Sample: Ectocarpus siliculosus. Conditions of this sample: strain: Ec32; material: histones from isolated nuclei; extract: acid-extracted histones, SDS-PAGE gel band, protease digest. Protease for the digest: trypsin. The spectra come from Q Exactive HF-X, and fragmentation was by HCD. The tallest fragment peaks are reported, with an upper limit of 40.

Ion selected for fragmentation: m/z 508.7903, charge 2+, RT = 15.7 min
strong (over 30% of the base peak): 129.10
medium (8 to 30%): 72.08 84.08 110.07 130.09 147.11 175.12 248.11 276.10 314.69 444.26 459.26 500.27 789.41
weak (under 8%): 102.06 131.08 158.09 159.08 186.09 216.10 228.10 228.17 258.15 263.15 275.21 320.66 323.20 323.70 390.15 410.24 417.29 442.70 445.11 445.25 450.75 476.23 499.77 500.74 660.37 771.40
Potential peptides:
1) VKENEAAKK, probability 99%
Modified residues: none | Elemental formula: C43H77N13O15 | Calculated mass: 1015.5662 Da | Error: -0.2 ppm | Share of listed intensity explained: 57% | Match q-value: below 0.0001 | Taxon: Ectocarpus siliculosus
Annotated peaks:
72.08 → immonium V
84.08 → immonium K-NH3
102.06 → immonium E
129.10 → y(1)-H2O
130.09 → y(1)-NH3
147.11 → y(1)
228.17 → b(2)
275.21 → y(2)
417.29 → y(4)
450.75 → y(8)-NH3 2+
459.26 → y(8) 2+
660.37 → y(6)
771.40 → y(7)-H2O
789.41 → y(7)